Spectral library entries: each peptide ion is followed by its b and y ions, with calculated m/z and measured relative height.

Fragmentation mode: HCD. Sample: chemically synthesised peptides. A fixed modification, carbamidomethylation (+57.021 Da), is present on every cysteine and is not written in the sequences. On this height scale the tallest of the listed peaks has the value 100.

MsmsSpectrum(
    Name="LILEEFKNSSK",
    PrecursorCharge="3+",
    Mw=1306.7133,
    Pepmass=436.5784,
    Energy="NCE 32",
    ms2=[(147.113, 14, "y1"), (227.175, 41, "b2"), (234.145, 12, "y2"), (282.161, 2, "y5^2"), (321.177, 10, "y3"), (355.695, 8, "y6^2"), (420.217, 12, "y7^2"), (435.220, 41, "y4"), (484.738, 37, "y8^2"), (541.280, 100, "y9^2"), (563.315, 28, "y5"), (597.822, 16, "y10^2"), (710.383, 50, "y6"), (839.426, 82, "y7"), (968.468, 61, "y8"), (1081.552, 9, "y9")]
)

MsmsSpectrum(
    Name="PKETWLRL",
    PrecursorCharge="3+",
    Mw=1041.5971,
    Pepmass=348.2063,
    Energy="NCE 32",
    ms2=[(132.102, 2, "y1"), (226.155, 12, "b2"), (288.203, 87, "y2"), (321.666, 2, "b5^2"), (355.198, 8, "b3"), (401.287, 100, "y3"), (456.245, 2, "b4"), (587.366, 17, "y4"), (688.414, 6, "y5"), (817.457, 4, "y6")]
)

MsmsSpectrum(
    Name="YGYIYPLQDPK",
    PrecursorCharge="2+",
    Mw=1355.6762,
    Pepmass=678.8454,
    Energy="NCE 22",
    ms2=[(221.092, 8, "b2"), (244.166, 24, "y2"), (359.193, 4, "y3"), (384.155, 66, "b3"), (430.729, 3, "y7^2"), (487.251, 3, "y4"), (497.239, 35, "b4"), (568.803, 13, "y9^2"), (597.314, 1, "y10^2"), (600.335, 2, "y5"), (660.303, 23, "b5"), (697.388, 97, "y6"), (757.356, 1, "b6"), (860.451, 100, "y7"), (870.440, 1, "b7"), (973.535, 31, "y8"), (998.498, 2, "b8"), (1113.525, 10, "b9"), (1136.599, 4, "y9"), (1193.620, 6, "y10")]
)

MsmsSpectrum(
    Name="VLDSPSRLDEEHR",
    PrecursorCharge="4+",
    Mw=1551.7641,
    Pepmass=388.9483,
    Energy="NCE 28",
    ms2=[(156.593, 1, "y2^2"), (175.119, 8, "y1"), (213.160, 4, "b2"), (312.178, 14, "y2"), (380.191, 42, "y9^3"), (409.202, 7, "y10^3"), (441.220, 4, "y3"), (477.741, 2, "y7^2"), (521.257, 19, "y8^2"), (569.784, 100, "y9^2"), (613.300, 58, "y10^2"), (670.813, 45, "y11^2"), (685.290, 2, "y5"), (798.374, 1, "y6")]
)

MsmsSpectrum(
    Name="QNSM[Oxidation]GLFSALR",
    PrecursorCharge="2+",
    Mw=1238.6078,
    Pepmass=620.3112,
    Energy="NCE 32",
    ms2=[(175.119, 25, "y1"), (243.109, 14, "b2"), (288.203, 11, "y2"), (330.141, 5, "b3"), (359.240, 15, "y3"), (446.272, 46, "y4"), (455.744, 2, "y8^2"), (499.260, 1, "y9^2"), (556.282, 1, "y10^2"), (593.341, 100, "y5"), (706.425, 22, "y6"), (763.446, 88, "y7"), (910.482, 10, "y8"), (997.514, 21, "y9"), (1111.556, 4, "y10")]
)